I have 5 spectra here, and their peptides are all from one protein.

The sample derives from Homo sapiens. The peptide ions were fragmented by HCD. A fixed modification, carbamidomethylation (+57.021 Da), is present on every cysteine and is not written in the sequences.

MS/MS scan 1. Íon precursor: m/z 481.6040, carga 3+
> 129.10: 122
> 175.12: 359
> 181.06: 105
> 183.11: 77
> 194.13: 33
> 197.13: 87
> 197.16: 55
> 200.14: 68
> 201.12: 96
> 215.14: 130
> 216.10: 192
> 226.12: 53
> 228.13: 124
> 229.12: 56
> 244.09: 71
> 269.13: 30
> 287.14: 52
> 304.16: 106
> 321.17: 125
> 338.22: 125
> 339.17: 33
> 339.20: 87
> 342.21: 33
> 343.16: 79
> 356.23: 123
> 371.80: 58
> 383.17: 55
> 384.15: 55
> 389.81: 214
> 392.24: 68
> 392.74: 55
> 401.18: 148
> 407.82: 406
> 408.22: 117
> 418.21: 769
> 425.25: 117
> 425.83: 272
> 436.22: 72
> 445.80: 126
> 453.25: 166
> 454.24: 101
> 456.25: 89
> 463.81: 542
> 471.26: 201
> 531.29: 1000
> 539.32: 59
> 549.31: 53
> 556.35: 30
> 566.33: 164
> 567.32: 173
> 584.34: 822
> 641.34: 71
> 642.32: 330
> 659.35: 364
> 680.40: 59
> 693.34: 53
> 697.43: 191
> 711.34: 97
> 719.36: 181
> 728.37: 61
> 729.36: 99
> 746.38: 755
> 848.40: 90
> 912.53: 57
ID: KNLDLLSQLNER
Match confidence: 99%
Ions assigned: y(1) at 175.12, LS-H2O internal at 183.11, NL-CO internal at 200.14, LS internal at 201.12, SQ internal at 216.10, b(2)-NH3 at 226.12, NL internal at 228.13, LD internal at 229.12, NE internal at 244.09, y(2)-NH3 at 287.14, y(2) at 304.16, y(5)-H2O++ at 321.17, b(3)-H2O at 338.22, b(3)-NH3 at 339.20, LDL internal at 342.21, NLD internal at 343.16, b(3) at 356.23, b(7)++ at 392.74, y(3)-NH3 at 401.18, y(3) at 418.21, b(4)-H2O at 453.25, NLDL internal at 456.25, b(4) at 471.26, y(4) at 531.29, a(5) at 556.35, b(5)-H2O at 566.33, b(5)-NH3 at 567.32, b(5) at 584.34, y(5)-H2O at 641.34, y(5)-NH3 at 642.32, y(5) at 659.35, b(6)-NH3 at 680.40, b(6) at 697.43, y(6)-H2O at 728.37, y(6)-NH3 at 729.36, y(6) at 746.38

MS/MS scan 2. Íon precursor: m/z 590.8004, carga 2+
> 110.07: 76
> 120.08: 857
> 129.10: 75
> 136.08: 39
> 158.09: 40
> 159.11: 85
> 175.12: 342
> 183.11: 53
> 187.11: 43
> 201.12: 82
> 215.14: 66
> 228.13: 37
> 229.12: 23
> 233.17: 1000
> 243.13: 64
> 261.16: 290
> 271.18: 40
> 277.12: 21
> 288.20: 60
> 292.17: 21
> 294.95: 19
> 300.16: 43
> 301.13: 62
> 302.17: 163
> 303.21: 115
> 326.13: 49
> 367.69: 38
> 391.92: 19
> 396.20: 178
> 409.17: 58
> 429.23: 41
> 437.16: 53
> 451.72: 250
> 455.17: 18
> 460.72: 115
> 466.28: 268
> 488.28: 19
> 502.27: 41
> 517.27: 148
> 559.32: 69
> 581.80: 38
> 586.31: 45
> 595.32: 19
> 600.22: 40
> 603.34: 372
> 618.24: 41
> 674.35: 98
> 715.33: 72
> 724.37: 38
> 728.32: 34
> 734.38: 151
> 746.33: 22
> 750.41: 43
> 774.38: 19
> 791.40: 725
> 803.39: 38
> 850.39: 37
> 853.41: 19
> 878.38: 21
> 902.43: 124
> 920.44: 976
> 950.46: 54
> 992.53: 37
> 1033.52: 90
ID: FLEGMHYKR
Match confidence: 99%
Ions assigned: immonium H at 110.07, immonium F at 120.08, immonium Y at 136.08, y(1)-NH3 at 158.09, y(1) at 175.12, LE-CO internal at 215.14, a(2) at 233.17, LE internal at 243.13, b(2) at 261.16, YK internal at 292.17, LEG internal at 300.16, HY internal at 301.13, y(4)++ at 302.17, y(2) at 303.21, GMH internal at 326.13, y(5)++ at 367.69, y(6)++ at 396.20, HYK internal at 429.23, y(7)-H2O++ at 451.72, EGMH internal at 455.17, y(7)++ at 460.72, y(3) at 466.28, y(8)++ at 517.27, prec-H2O++ at 581.80, y(4)-NH3 at 586.31, y(4) at 603.34, b(6) at 715.33, y(5) at 734.38, y(6)-NH3 at 774.38, y(6) at 791.40, a(7) at 850.39, b(7) at 878.38, y(7)-H2O at 902.43, y(7) at 920.44, y(8) at 1033.52

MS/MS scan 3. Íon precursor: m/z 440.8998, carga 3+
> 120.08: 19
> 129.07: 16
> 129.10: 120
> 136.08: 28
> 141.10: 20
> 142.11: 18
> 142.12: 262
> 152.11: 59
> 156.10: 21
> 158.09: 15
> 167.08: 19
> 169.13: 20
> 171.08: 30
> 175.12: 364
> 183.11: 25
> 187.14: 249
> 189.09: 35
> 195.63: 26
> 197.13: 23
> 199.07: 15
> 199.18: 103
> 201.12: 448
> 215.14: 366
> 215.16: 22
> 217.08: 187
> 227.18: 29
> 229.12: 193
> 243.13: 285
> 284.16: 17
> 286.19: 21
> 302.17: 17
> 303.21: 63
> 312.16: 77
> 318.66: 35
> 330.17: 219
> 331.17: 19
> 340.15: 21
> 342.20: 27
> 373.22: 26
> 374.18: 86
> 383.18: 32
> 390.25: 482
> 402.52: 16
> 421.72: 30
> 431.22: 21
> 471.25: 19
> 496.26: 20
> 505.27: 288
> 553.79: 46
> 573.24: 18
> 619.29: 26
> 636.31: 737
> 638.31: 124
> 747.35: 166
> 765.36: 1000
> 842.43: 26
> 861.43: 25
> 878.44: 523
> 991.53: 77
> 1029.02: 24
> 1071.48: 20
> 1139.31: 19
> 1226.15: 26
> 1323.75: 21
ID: ITDIIEMDSKR
Match confidence: 99%
Ions assigned: y(1)-NH3 at 158.09, y(1) at 175.12, a(2) at 187.14, TD-CO internal at 189.09, y(3)++ at 195.63, b(2)-H2O at 197.13, TD-H2O internal at 199.07, II-CO internal at 199.18, DI-CO internal at 201.12, b(2) at 215.14, TD internal at 217.08, II internal at 227.18, DI internal at 229.12, IE internal at 243.13, y(2)-NH3 at 286.19, a(3) at 302.17, y(2) at 303.21, b(3)-H2O at 312.16, y(5)++ at 318.66, b(3) at 330.17, DII internal at 342.20, y(3)-NH3 at 373.22, y(6)-H2O++ at 374.18, y(6)++ at 383.18, y(3) at 390.25, y(4) at 505.27, y(9)++ at 553.79, y(5)-NH3 at 619.29, y(5) at 636.31, y(6)-H2O at 747.35, y(6) at 765.36, y(7) at 878.44, y(8) at 991.53

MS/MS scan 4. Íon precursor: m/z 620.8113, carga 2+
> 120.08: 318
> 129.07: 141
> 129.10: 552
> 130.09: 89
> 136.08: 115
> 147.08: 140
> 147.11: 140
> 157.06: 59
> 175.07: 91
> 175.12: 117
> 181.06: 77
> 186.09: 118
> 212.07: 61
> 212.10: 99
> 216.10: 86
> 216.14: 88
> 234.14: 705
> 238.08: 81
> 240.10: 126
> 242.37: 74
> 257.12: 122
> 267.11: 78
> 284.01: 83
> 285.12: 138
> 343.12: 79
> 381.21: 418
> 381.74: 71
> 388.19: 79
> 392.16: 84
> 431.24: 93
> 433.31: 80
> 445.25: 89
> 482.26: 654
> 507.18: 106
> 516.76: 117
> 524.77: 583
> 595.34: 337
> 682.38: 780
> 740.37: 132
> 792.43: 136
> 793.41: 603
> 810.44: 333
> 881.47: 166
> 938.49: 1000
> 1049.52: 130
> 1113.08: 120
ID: SSQGAQSLTFSK
Match confidence: 99%
Ions assigned: immonium F at 120.08, GA internal at 129.07, y(1)-H2O at 129.10, y(1)-NH3 at 130.09, a(2) at 147.08, y(1) at 147.11, b(2)-H2O at 157.06, b(2) at 175.07, QG internal at 186.09, SQ internal at 216.10, y(2)-H2O at 216.14, y(2) at 234.14, QGA internal at 257.12, b(3)-H2O at 285.12, b(4)-NH3 at 343.12, y(3) at 381.21, y(4) at 482.26, y(10)-H2O++ at 524.77, y(5) at 595.34, y(6) at 682.38, y(7)-H2O at 792.43, y(7)-NH3 at 793.41, y(7) at 810.44, y(8) at 881.47, y(9) at 938.49, y(10)-NH3 at 1049.52

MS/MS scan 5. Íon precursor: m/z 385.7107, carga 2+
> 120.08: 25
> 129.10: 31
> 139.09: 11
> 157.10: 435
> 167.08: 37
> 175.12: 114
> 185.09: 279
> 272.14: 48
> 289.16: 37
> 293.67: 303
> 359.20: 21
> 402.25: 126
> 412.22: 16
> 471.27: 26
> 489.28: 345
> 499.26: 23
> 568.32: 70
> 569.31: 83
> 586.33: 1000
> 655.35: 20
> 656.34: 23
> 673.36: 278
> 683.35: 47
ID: PSPSINR
Match confidence: 99%
Ions assigned: a(2) at 157.10, b(2)-H2O at 167.08, y(1) at 175.12, b(2) at 185.09, y(2)-NH3 at 272.14, y(2) at 289.16, y(5)++ at 293.67, y(3) at 402.25, PSIN internal at 412.22, y(4)-H2O at 471.27, y(4) at 489.28, y(5)-H2O at 568.32, y(5)-NH3 at 569.31, y(5) at 586.33, y(6)-H2O at 655.35, y(6)-NH3 at 656.34, y(6) at 673.36

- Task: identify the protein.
  Rab5 GDP/GTP exchange factor (RABGEF1, Q9UJ41).

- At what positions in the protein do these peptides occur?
  SSQGAQSLTFSK (74-85), PSPSINR (123-129), FLEGMHYKR (163-171), ITDIIEMDSKR (272-282), KNLDLLSQLNER (412-423).

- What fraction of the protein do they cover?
  Coverage: 51 of 491 residues, 10%.